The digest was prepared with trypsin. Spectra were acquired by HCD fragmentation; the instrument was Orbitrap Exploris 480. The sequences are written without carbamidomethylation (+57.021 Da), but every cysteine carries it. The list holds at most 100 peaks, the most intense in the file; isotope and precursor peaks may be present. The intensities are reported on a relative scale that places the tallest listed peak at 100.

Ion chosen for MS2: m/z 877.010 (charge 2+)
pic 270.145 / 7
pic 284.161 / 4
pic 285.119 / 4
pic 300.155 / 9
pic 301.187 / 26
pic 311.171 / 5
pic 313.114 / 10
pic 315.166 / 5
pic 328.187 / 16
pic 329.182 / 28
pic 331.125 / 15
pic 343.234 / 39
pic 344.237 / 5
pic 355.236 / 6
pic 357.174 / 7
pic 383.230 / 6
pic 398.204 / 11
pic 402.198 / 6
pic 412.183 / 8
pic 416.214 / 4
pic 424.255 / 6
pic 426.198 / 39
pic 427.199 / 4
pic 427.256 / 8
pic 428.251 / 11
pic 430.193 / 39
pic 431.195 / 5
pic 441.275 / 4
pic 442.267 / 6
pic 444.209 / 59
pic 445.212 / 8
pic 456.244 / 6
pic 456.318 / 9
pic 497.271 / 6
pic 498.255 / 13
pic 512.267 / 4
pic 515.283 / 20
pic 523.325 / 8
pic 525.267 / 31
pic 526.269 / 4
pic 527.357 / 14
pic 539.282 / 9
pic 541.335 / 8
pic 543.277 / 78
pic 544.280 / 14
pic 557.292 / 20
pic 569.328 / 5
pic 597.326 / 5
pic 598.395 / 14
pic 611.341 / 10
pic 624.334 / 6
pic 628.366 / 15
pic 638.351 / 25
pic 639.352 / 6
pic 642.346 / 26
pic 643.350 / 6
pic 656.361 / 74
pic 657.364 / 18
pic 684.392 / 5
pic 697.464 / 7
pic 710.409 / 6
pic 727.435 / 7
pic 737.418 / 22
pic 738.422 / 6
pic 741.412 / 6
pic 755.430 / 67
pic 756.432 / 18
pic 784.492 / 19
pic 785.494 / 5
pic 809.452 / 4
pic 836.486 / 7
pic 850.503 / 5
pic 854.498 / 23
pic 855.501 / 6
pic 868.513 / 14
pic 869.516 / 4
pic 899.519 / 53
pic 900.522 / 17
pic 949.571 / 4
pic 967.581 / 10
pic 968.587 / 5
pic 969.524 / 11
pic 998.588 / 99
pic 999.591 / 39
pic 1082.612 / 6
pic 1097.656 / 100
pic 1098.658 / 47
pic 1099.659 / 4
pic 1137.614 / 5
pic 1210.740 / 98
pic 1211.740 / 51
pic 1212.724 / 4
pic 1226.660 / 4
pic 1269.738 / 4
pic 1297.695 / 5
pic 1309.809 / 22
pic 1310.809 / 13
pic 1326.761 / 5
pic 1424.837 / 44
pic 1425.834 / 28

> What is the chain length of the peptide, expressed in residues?
Number of residues: 18.

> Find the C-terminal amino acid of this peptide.
Lysine, K.

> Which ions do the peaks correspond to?
y3	343.234
y4	456.318
y5	527.357
y6	598.395
y7	697.464
y8	784.492
y9	899.519
y10	998.588
y11	1097.656
y12	1210.740
y13	1309.809
y14	1424.837
b4	329.182
b5	444.209
b6	543.277
b7	656.361
b8	755.430
b9	854.498
b10	969.524
b13	1226.660
b14	1297.695
b4-H2O	311.171
b5-H2O	426.198
b6-H2O	525.267
b7-H2O	638.351
b8-H2O	737.418
b9-H2O	836.486
b12-H2O	1137.614
a4	301.187
a5	416.214
a6	515.283
a7	628.366
a8	727.435
int(AID)	300.155
int(IDV)	328.187
int(VAAL)	355.236
int(GAID)	357.174
int(DVLV)	427.256
y3 M+1	344.237
b5-H2O M+1	427.199
b5 M+1	445.212
b6-H2O M+1	526.269
b6 M+1	544.280
b7-H2O M+1	639.352
b7 M+1	657.364
b8-H2O M+1	738.422
b8 M+1	756.432
y8 M+1	785.494
b9 M+1	855.501
y9 M+1	900.522
y10 M+1	999.591
y11 M+1	1098.658
y11 M+2	1099.659
y12 M+1	1211.740
y13 M+1	1310.809
y14 M+1	1425.834

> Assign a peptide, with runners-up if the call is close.
1) SGAIDVLVVDSVAALVPK 99%

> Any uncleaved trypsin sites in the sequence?
No missed cleavages.

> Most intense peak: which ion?
Assignment for m/z 1097.656: y11, i.e. the last 11 residues (VVDSVAALVPK), charge 1+.